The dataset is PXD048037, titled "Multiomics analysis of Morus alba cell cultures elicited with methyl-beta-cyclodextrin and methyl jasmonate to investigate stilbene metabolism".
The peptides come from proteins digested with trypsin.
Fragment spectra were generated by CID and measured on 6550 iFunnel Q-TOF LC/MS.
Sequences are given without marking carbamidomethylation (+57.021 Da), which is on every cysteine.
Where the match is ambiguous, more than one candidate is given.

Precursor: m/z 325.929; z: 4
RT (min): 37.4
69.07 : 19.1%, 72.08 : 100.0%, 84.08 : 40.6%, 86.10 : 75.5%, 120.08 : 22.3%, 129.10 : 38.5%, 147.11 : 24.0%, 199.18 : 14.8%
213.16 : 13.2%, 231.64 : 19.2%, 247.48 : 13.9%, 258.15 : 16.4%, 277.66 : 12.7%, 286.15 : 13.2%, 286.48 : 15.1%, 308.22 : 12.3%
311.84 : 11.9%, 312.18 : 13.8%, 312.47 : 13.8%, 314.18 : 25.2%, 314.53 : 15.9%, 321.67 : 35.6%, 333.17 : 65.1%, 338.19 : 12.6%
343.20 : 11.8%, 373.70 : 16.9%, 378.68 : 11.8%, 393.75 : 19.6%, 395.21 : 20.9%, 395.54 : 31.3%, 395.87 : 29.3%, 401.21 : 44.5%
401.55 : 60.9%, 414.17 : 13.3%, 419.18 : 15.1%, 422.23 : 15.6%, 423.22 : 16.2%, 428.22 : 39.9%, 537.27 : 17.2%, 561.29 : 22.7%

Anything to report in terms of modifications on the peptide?
None to report.

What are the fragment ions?
147.11 [y1 +K], 333.17 [y3 +GE], 561.29 [y5 +DI], 537.27 [y9²⁺], 401.21 [y10³⁺ +K], 343.20 [b3 +VKD], 247.48 [b6³⁺ +FIH], 428.22 [b7²⁺ +D], 129.10 [y1-H2O], 258.15 [y2-H2O], 321.67 [parent-NH3⁴⁺], 72.08 [V immonium], 84.08 [K-NH3 immonium], 86.10 [L/I immonium], 120.08 [F immonium], 401.55 [y10³⁺ isotope]

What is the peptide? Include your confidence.
VKDFIHDIGEK (99%)

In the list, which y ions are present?
y1, y3, y5, y9 and y10.

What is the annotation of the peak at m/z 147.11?
The ion y1 accounts for m/z 147.11: the last residue (K), charge 1+.

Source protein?
Late embryogenesis abundant protein Lea14-A (L484_020339, W9RF40, Morus notabilis), residues 39 to 49.